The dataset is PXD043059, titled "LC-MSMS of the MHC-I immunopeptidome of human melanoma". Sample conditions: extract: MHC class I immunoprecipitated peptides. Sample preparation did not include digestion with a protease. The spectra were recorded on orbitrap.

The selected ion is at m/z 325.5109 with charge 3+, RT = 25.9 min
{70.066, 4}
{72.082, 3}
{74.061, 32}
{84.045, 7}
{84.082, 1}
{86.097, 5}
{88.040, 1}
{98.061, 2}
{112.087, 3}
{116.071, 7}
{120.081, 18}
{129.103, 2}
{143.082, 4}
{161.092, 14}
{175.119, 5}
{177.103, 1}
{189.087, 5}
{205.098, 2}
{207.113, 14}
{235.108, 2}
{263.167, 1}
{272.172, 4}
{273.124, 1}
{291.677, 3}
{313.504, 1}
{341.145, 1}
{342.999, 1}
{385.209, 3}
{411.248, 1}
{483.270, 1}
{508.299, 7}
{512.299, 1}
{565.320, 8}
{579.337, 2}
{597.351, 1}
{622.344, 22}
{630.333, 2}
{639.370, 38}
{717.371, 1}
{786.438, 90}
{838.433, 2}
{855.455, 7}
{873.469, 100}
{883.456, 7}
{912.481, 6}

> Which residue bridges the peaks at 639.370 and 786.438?
The match is phenylalanine (F): gap 147.068, residue mass 147.068.

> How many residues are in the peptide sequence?
It contains 9 residues.

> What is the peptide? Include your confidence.
TSFGGPRPR (99%)

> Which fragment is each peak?
imm. P = 70.066, a1 = 74.061, imm. R-17 = 112.087, imm. F = 120.081, a2 = 161.092, y1 = 175.119, int FG-28 = 177.103, b2 = 189.087, int FG = 205.098, int SF-28 = 207.113, int SF = 235.108, y4^2 = 263.167, y2 = 272.172, y5^2 = 291.677, y7-17^2 = 385.209, y3-17 = 411.248, y4-17 = 508.299, y5-17 = 565.320, y6-17 = 622.344, y6 = 639.370, y7 = 786.438, y8-18 = 855.455, y8 = 873.469